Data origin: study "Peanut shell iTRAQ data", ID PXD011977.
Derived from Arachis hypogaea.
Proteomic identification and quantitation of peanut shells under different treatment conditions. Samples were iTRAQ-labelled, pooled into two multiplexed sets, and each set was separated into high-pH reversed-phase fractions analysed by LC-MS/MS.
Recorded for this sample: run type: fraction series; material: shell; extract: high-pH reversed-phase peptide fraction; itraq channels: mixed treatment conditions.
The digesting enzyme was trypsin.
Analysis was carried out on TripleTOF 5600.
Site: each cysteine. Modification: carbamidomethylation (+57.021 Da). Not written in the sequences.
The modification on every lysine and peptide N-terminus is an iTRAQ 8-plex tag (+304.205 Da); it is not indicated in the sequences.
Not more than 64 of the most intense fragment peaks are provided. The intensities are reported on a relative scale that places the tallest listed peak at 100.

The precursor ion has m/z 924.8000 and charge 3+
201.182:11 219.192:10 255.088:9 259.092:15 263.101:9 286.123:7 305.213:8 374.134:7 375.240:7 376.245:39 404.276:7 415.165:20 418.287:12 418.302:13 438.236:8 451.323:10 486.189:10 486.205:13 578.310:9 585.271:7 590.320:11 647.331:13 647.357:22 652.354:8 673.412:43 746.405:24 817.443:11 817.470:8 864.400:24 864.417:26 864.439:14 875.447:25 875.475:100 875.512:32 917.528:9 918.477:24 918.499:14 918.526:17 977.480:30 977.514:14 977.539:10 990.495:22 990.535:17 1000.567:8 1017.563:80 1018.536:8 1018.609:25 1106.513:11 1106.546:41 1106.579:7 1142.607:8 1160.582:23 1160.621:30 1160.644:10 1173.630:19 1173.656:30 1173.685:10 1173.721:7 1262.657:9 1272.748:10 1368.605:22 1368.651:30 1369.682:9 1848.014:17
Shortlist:
#1 LTDDDIEFDMIGIDPSLANAFR	very likely, 90%
Mods: only the fixed ones; Molecular formula: C115[13C]7H190N29[15N]O41S; Precursor error: +5.4 ppm; Explained intensity: 26%; Observed mass: 2771.378 Da
Ion assignments:
201.182 11 none
219.192 10 none
255.088 9 none
259.092 15 none
263.101 9 none
286.123 7 none
305.213 8 cleaved tag
374.134 7 none
375.240 7 none
376.245 39 none
404.276 7 none
415.165 20 none
418.287 12 none
418.302 13 b1
438.236 8 y8++
451.323 10 none
486.189 10 none
486.205 13 none
578.310 9 y5
585.271 7 none
590.320 11 none
647.331 13 none
647.357 22 none
652.354 8 none
673.412 43 none
746.405 24 none
817.443 11 none
817.470 8 none
864.400 24 none
864.417 26 b5
864.439 14 none
875.447 25 none
875.475 100 y8
875.512 32 none
917.528 9 none
918.477 24 none
918.499 14 none
918.526 17 none
977.480 30 none
977.514 14 b6
977.539 10 none
990.495 22 y9
990.535 17 none
1000.567 8 none
1017.563 80 none
1018.536 8 none
1018.609 25 none
1106.513 11 none
1106.546 41 b7
1106.579 7 none
1142.607 8 y11-H2O
1160.582 23 none
1160.621 30 y11
1160.644 10 none
1173.630 19 none
1173.656 30 none
1173.685 10 none
1173.721 7 none
1262.657 9 none
1272.748 10 none
1368.605 22 none
1368.651 30 b9
1369.682 9 none
1848.014 17 none